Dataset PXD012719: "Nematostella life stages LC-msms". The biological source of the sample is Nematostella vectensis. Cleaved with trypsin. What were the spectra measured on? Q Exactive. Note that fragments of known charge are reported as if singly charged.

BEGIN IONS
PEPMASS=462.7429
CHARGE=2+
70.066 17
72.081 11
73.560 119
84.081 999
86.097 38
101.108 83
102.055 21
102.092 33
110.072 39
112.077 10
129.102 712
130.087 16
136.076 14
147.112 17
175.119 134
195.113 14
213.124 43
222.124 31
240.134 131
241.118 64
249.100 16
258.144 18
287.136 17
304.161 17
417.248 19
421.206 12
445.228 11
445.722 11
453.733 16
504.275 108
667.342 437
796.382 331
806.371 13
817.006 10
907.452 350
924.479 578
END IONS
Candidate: KEYSIER
P(correct): 99%
Mods: none | Cleavages seen: 6 of 6 | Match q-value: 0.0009
Matched peaks: 175.119: y1 +R, 304.161: y2 +E, 417.248: y3 +I, 504.275: y4 +S, 667.342: y5 +Y, 796.382: y6 +E, 258.144: b2 +KE, 421.206: b3 +Y, 287.136: y2-NH3, 240.134: b2-H2O, 241.118: b2-NH3, 101.108: a1, 453.733: p-H2O 2+, 924.479: p, 84.081: K-NH3 immonium, 86.097: L/I immonium, 102.055: E immonium, 136.076: Y immonium